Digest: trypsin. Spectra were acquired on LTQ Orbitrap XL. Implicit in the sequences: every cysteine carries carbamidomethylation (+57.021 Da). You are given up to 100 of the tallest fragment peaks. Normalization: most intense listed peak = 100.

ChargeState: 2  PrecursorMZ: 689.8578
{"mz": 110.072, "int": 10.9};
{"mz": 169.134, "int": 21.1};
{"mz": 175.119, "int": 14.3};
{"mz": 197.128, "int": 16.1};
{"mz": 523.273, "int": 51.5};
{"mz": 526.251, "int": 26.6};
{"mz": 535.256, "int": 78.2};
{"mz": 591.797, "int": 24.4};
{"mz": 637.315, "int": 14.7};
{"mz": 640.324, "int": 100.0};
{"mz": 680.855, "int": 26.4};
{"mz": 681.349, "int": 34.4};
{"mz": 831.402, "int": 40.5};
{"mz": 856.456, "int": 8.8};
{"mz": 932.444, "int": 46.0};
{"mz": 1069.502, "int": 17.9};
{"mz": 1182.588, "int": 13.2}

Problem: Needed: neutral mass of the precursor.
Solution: 1377.701 Da, calculated as (m/z − 1.00728) × 2.

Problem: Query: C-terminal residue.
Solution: Arginine, written R.

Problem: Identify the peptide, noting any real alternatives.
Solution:
1) VPLHTGHNPHNR (0.99)

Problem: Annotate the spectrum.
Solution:
y1 175.12
y4 523.27
y5 637.32
y7 831.40
y8 932.44
y9 1069.50
y9^2 535.26
y10 1182.59
y10^2 591.80
y11^2 640.32
b2 197.13
y9-H2O^2 526.25
a2 169.13
prec-H2O^2 680.86
prec-NH3^2 681.35
imm H 110.07